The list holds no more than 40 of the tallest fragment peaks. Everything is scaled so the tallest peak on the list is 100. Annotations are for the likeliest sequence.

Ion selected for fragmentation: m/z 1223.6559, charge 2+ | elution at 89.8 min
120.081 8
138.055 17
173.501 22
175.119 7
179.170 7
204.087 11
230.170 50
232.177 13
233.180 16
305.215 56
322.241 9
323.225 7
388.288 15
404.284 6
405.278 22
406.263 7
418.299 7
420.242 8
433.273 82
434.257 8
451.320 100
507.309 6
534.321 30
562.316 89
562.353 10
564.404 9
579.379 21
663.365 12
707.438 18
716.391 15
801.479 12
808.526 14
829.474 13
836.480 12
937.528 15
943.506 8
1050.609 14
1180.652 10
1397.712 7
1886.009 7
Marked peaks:
451.320	y1
579.379	y2
707.438	y3
836.480	y4
937.528	y5
1050.609	y6
433.273	b1
562.316	b2
716.391	b4
829.474	b5
562.353	y2-NH3
405.278	a1
534.321	a2
801.479	a5
120.081	imm. F
305.215	cleaved tag
ID: (+304.21)-QEPGLGFSFELTEQQK(+304.21)
Conf.: 99%
Mods: a TMTpro tag on the N-terminus and a TMTpro tag on K16; Chemical formula: C98[13C]14H174N22[15N]4O34; Precursor mass error: -2.6 ppm; Explained intensity: 64%; Observed mass: 2445.297 Da; Order not fixed by the main ion series: P3-G4, G6-E10

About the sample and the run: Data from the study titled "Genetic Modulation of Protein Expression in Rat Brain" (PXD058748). Species sampled: Rattus norvegicus. Conditions of this sample: material: whole brain. The digest was prepared with trypsin. Mass spectrometer: Orbitrap Fusion. Fragmentation method: HCD.